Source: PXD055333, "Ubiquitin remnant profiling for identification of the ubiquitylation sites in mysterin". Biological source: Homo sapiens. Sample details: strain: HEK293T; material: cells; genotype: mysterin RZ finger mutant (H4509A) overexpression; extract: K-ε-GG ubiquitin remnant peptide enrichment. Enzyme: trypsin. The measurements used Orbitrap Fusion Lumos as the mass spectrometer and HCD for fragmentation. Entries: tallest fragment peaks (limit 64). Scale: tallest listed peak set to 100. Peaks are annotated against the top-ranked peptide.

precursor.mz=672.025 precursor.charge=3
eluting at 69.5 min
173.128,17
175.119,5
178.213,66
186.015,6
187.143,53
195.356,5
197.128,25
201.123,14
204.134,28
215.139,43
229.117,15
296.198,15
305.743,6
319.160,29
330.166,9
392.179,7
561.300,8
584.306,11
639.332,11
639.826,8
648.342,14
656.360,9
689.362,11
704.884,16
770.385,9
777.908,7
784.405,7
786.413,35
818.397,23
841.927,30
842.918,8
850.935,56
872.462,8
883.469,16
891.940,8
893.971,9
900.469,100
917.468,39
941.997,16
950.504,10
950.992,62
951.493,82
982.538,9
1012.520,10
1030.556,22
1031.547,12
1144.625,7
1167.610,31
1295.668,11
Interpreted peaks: b5 at 584.31, y5 at 689.36, y14^2 at 893.97, y7 at 917.47, y15^2 at 950.99, y15^2+i at 951.49, y8 at 1030.56
Best hit: ININESAK(gg)IIDLYHEK
Confidence: 0.90
Molecular formula: C89H144N24O29
Calculated mass: 2013.0531 Da
Intensity explained: 22%
Backbone bonds with an ion: 6 of 15
Neutral mass: 2013.053 Da